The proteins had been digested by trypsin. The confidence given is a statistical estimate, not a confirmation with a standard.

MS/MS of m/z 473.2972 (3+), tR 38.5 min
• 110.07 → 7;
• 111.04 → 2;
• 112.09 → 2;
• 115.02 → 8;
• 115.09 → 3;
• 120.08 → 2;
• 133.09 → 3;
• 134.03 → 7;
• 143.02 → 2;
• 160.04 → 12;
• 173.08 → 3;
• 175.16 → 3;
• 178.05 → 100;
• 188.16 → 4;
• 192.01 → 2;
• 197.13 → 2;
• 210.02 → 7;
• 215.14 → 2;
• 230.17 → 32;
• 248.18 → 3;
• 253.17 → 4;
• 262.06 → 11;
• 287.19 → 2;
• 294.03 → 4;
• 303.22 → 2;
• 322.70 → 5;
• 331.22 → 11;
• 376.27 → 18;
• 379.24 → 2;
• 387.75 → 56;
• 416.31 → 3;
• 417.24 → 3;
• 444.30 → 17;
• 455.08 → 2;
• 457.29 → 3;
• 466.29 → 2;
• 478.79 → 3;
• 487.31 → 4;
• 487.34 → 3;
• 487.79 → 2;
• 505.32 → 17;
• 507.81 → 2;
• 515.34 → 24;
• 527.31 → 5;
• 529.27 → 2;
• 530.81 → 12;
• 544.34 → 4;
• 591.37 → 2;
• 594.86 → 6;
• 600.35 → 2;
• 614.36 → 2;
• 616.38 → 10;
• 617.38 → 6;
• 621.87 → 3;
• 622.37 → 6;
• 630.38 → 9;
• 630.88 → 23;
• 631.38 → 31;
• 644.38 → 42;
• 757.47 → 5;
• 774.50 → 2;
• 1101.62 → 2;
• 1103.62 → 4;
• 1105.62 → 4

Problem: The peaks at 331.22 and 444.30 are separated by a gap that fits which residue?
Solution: The match is leucine or isoleucine (L/I): gap 113.08, residue mass 113.08.

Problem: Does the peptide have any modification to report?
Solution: Yes; a TMT 6/10/11-plex tag on the N-terminus and a TMT 6/10/11-plex tag on K8.

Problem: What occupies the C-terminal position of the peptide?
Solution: Lysine, symbol K.

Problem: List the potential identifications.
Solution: (tmt)-TLAEIREK(tmt)
Chance of being right: 0.99

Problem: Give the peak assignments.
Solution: 376.27: y1 | 505.32: y2 | 253.17: y2^2 | 774.50: y4 | 387.75: y4^2 | 487.79: y6^2 | 544.34: y7^2 | 331.22: b1 | 444.30: b2 | 515.34: b3 | 644.38: b4 | 457.29: b6^2 | 487.31: y2-18 | 322.70: y3-17^2 | 379.24: y4-17^2 | 478.79: y6-18^2 | 303.22: a1 | 416.31: a2 | 487.34: a3 | 616.38: a4 | 112.09: imm(R-17) | 230.17: tag ion

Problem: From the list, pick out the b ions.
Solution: b1, b2, b3, b4 and b6.

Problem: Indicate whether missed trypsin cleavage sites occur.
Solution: 1, C-terminal to R6.

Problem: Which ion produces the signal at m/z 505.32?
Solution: Assignment for m/z 505.32: y2, i.e. the last 2 residues (EK), charge 1+.

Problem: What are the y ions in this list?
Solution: y1, y2, y4, y6 and y7.